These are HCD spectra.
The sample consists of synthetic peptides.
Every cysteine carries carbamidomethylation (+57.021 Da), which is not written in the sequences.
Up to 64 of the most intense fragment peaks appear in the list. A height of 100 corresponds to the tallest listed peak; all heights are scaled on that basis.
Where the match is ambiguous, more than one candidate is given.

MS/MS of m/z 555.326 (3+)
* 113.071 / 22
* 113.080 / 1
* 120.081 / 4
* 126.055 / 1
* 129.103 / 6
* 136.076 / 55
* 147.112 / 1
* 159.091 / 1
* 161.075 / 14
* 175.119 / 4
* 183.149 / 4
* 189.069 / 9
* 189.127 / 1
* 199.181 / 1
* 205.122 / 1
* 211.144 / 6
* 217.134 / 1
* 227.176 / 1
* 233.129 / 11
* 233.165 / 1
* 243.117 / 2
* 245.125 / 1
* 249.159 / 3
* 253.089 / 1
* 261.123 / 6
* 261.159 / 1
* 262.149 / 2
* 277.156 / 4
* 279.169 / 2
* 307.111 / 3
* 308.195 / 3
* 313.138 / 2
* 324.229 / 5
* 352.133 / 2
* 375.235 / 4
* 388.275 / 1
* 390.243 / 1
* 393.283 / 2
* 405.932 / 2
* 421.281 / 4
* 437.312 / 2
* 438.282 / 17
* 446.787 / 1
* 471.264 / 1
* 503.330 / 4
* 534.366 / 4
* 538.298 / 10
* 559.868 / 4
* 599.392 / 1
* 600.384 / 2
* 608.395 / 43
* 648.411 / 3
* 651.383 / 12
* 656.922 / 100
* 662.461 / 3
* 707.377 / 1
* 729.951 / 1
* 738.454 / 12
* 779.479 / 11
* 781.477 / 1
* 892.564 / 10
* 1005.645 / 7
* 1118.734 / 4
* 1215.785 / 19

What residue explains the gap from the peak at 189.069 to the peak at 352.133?
The two peaks differ by 163.064; this matches tyrosine (Y), residue mass 163.063.

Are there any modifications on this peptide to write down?
None to report.

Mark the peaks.
| m/z | ion |
|---|---|
| 175.119 | y1 |
| 262.149 | y2 |
| 375.235 | y3 |
| 538.298 | y4 |
| 651.383 | y5 |
| 779.479 | y6 |
| 390.243 | y6^2 |
| 892.564 | y7 |
| 446.787 | y7^2 |
| 1005.645 | y8 |
| 503.330 | y8^2 |
| 1118.734 | y9 |
| 559.868 | y9^2 |
| 1215.785 | y10 |
| 608.395 | y10^2 |
| 656.922 | y11^2 |
| 438.282 | y11^3 |
| 738.454 | y12^2 |
| 189.069 | b2 |
| 352.133 | b3 |
| 245.125 | y2-NH3 |
| 599.392 | y10-H2O^2 |
| 648.411 | y11-NH3^2 |
| 161.075 | a2 |
| 183.149 | internal PL-CO |
| 199.181 | internal LL-CO |
| 211.144 | internal PL |
| 227.176 | internal LL |
| 233.129 | internal YP-CO |
| 249.159 | internal IY-CO |
| 261.123 | internal YP |
| 277.156 | internal IY |
| 308.195 | internal PPL |
| 324.229 | internal PLL |
| 421.281 | internal PPLL |
| 437.312 | internal PLLL |
| 471.264 | internal YPPL |
| 534.366 | internal PPLLL |
| 662.461 | internal PPLLLK |
| 136.076 | Y immonium |

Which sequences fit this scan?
{"GMYPPLLLKIYLSR": "99%"}